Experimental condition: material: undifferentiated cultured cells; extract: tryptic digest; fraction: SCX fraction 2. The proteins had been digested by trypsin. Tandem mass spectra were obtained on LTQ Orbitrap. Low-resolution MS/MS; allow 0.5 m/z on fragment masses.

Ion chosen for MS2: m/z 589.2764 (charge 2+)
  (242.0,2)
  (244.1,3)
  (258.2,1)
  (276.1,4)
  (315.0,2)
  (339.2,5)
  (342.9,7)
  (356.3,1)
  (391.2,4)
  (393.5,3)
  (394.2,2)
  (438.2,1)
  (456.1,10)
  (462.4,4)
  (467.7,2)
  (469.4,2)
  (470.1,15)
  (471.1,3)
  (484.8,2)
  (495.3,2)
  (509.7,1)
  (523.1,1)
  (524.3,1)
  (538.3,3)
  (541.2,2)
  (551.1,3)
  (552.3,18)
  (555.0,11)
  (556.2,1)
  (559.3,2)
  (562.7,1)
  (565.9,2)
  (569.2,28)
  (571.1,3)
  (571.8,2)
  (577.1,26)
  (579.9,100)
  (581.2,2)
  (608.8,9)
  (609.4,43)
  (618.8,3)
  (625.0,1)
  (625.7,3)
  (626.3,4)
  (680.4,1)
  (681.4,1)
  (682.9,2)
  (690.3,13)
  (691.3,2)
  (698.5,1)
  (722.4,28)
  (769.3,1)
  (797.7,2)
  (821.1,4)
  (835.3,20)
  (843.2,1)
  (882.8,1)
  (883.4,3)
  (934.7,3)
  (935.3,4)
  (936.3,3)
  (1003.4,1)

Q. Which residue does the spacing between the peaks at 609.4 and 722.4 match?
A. The residue mass of leucine or isoleucine (L/I) is 113.1, which matches the gap of 113.0.

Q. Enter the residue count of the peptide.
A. Its length is 11 residues.

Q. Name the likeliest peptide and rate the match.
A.
* DGAVLIGGC[Carbamidomethyl]C[Carbamidomethyl]R 0.99

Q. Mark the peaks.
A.
244.1: b3
342.9: b4
456.1: b5
467.7: y8(2+)
495.3: y3
552.3: y4
569.2: b6
579.9: p-H2O(2+)
609.4: y5
626.3: b7
722.4: y6
835.3: y7

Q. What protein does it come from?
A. homocysteine S-methyltransferase (LOC_Os12g41390, Q2QME6), residues 307 to 317.

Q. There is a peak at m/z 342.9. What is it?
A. Peak m/z 342.9 -> b4: the first 4 residues (DGAV), charge 1+.